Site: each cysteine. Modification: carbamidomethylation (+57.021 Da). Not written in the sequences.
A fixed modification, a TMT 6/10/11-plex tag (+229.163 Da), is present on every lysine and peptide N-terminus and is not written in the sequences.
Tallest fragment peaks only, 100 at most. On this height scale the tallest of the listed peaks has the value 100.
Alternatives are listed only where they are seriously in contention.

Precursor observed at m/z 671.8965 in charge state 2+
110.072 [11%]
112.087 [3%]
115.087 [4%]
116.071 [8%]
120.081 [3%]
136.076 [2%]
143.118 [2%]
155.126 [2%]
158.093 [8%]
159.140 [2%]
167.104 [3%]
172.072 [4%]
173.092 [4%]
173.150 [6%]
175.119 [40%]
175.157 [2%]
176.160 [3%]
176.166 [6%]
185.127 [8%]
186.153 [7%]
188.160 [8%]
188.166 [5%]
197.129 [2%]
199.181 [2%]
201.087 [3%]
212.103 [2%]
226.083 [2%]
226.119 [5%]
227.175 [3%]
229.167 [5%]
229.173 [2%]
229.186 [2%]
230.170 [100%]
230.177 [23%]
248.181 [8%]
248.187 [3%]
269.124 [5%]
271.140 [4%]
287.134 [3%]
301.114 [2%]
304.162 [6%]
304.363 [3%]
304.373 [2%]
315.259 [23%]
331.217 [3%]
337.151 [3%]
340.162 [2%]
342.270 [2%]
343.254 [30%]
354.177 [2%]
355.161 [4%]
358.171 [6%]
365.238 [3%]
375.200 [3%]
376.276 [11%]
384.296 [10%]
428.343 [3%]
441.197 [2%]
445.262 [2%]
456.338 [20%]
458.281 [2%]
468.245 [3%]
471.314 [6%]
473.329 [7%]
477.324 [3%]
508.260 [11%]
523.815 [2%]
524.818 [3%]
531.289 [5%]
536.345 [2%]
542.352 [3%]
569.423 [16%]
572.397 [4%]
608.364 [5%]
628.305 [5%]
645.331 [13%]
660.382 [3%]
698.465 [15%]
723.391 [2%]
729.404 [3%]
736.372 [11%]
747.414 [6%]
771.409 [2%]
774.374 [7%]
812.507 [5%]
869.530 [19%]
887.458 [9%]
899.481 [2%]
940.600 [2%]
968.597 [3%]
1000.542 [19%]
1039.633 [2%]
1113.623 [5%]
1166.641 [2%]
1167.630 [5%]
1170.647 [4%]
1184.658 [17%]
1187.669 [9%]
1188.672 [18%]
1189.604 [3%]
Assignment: ILIENGVAER, confident, 99%
Chemical formula: C56[13C]4H104N15[15N]O18; Backbone bonds with an ion: 9 of 9; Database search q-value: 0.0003; Source protein: RNA cytidine acetyltransferase (NAT10, Q9H0A0); Protein positions: 12-21; Protein's organism: Homo sapiens; Precursor neutral mass: 1341.778 Da; Residues whose order the peaks leave open: none
Fragment annotation: 112.087 R-NH3 immonium; 158.093 y1-NH3; 175.119 y1; 230.170 intact tag; 271.140 int NGV; 287.134 y2-NH3; 301.114 int ENG; 304.162 y2; 315.259 a1; 343.254 b1; 358.171 y3-NH3; 375.200 y3; 428.343 a2; 456.338 b2; 531.289 y5; 569.423 b3; 628.305 y6-NH3; 645.331 y6; 698.465 b4; 774.374 y7; 812.507 b5; 869.530 b6; 887.458 y8; 940.600 a7; 968.597 b7; 1000.542 y9; 1039.633 b8

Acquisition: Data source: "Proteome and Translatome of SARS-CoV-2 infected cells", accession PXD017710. Sample organism: Homo sapiens. Recorded for this sample: run type: fraction series; material: cells; fraction: 4. The peptides come from proteins digested with trypsin. How were the spectra acquired? On Q Exactive HF, using HCD.